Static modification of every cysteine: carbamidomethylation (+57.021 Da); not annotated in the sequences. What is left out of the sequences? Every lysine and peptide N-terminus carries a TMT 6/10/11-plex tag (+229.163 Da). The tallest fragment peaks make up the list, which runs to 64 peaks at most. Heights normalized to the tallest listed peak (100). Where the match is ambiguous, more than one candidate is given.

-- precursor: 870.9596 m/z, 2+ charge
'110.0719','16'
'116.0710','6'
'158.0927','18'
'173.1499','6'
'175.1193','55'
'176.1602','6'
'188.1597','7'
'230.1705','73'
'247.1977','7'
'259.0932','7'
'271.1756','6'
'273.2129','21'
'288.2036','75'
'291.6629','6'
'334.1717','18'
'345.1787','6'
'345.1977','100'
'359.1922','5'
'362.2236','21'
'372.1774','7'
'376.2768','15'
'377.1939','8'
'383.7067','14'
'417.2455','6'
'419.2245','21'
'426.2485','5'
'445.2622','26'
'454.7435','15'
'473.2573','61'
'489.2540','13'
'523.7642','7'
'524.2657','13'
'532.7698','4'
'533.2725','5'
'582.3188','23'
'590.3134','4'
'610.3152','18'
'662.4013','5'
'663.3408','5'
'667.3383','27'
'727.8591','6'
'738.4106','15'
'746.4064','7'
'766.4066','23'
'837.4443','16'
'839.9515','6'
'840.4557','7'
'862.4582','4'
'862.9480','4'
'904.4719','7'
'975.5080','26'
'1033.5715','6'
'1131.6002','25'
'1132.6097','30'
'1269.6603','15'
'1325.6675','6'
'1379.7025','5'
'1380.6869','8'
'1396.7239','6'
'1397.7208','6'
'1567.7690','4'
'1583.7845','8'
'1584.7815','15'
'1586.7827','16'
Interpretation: DQHGVAASSLEELR
ID confidence: secure, 99%
Mods: only the fixed ones; Elemental formula: C70[13C]4H122N21[15N]O26; Precursor error: +2.4 ppm; Share of listed intensity explained: 70%; Backbone bonds with an ion: 11 of 13; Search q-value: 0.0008; Protein's organism: Mus musculus; Neutral mass: 1739.905 Da; Residues whose order the peaks leave open: S9-E11
Peak identities:
  110.0719 imm H
  158.0927 y1-NH3+
  175.1193 y1+
  230.1705 tag ion
  259.0932 int EE
  271.1756 y2-NH3+
  288.2036 y2+
  345.1977 b1+
  359.1922 int ASSL
  372.1774 int LEE
  417.2455 y3+
  445.2622 a2+
  454.7435 b7++
  473.2573 b2+
  489.2540 b8-H2O++
  532.7698 b9-H2O++
  533.2725 b9-H2O++ isotope
  582.3188 a3+
  610.3152 b3+
  667.3383 b4+
  738.4106 a5+
  746.4064 y6+
  766.4066 b5+
  837.4443 b6+
  904.4719 y8+
  975.5080 y9+
  1131.6002 y11+
  1132.6097 y11+ isotope
  1379.7025 y13-NH3+
  1396.7239 y13+
  1397.7208 y13+ isotope

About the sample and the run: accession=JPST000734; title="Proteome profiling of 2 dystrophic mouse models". The sample was obtained from Mus musculus. Sample conditions: strain: C57BL/6 background; material: tibialis anterior muscle; health: mixed: healthy and Duchenne muscular dystrophy models; time: 80 weeks of age; multiplexed genotypes: wild type, mdx, mdx52 (3 mice each); fraction: IEF fraction 54. Proteolysis was carried out with trypsin. Instrument used: Q Exactive. Fragmentation used: HCD.